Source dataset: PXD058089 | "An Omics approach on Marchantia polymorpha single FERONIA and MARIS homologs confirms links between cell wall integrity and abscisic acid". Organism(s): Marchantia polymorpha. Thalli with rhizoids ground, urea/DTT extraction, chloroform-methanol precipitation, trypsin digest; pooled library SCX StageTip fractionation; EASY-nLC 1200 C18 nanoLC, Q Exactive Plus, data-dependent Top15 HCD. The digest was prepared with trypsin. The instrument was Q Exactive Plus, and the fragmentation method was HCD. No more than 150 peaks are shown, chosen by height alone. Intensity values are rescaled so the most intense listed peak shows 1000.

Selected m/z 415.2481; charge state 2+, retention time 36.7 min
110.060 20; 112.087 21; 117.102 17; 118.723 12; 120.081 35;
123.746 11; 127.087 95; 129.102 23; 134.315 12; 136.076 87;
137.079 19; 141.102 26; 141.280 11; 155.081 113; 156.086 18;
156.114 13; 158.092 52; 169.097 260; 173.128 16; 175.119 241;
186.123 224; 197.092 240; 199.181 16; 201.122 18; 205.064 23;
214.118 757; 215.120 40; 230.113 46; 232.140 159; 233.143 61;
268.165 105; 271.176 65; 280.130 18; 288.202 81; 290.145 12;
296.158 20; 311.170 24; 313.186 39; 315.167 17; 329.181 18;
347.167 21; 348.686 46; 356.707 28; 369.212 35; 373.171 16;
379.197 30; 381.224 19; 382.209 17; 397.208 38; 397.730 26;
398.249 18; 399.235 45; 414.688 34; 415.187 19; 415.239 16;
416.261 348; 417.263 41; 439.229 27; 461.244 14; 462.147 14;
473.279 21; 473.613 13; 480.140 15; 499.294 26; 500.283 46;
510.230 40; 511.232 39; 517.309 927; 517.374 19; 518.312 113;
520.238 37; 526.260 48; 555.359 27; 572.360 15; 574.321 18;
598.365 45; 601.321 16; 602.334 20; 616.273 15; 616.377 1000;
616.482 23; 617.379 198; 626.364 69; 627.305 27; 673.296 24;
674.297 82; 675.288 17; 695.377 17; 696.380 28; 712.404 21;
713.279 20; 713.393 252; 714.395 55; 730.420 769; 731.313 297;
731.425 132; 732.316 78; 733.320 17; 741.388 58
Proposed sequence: VNVTQLR
Confidence in the match: very strong, 99%
PTMs: none | Cleavages seen: 5 of 6 | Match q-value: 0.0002 | Precursor neutral mass: 828.482 Da | Order not shown by the fragments: T4-Q5
Fragment ions: 112.087 -> R-NH3 immonium, 158.092 -> y1-NH3, 173.128 -> int(VT-CO), 175.119 -> y1, 186.123 -> a2, 197.092 -> b2-NH3, 201.122 -> int(VT), 214.118 -> b2, 215.120 -> b2 M+1, 230.113 -> int(TQ), 271.176 -> y2-NH3, 288.202 -> y2, 296.158 -> b3-NH3, 311.170 -> int(VTQ-H2O), 313.186 -> b3, 315.167 -> int(NVT), 329.181 -> int(VTQ), 356.707 -> y6-H2O^2+, 397.208 -> b4-NH3, 398.249 -> y3-H2O, 399.235 -> y3-NH3, 499.294 -> y4-H2O, 500.283 -> y4-NH3, 517.309 -> y4, 518.312 -> y4 M+1, 598.365 -> y5-H2O, 616.377 -> y5, 617.379 -> y5 M+1, 712.404 -> y6-H2O, 713.393 -> y6-NH3, 714.395 -> y6-NH3 M+1, 730.420 -> y6, 731.425 -> y6 M+1
Probably mixed in: KEDFVTSTYR (3+, m/z 415.88): 373.171 -> b3, 439.229 -> y3, 520.238 -> b4, 526.260 -> y4, 627.305 -> y5